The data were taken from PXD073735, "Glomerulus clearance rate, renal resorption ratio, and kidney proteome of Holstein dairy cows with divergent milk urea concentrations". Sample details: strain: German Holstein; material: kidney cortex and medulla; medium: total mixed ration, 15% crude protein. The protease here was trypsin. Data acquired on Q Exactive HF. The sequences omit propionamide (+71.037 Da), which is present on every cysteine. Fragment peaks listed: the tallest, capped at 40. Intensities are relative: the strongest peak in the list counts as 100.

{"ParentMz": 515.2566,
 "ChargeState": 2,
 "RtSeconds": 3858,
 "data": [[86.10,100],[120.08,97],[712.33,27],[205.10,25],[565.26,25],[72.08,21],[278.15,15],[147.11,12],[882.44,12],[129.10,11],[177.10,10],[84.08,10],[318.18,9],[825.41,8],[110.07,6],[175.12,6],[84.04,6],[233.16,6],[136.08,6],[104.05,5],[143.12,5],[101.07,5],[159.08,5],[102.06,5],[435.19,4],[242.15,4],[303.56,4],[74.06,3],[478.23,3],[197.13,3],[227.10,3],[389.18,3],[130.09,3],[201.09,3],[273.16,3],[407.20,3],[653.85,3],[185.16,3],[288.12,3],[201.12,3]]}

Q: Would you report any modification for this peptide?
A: No modification to report.

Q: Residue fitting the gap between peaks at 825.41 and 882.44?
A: Measured gap 57.03 versus residue mass 57.02: a match to glycine (G).

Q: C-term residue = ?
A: K, lysine.

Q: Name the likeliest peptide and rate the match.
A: FGLFSAEMK
P(correct): 99%

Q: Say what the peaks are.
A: 86.10 imm(L/I), 120.08 imm(F), 712.33 y6, 205.10 b2, 565.26 y5, 278.15 y2, 147.11 y1, 882.44 y8, 129.10 y1-18, 177.10 a2, 84.08 imm(K-17), 318.18 b3, 825.41 y7, 84.04 imm(E-18), 104.05 imm(M), 159.08 internal SA, 102.06 imm(E), 435.19 internal FSAE, 478.23 y4, 389.18 y3-18, 130.09 y1-17, 201.09 internal AE, 407.20 y3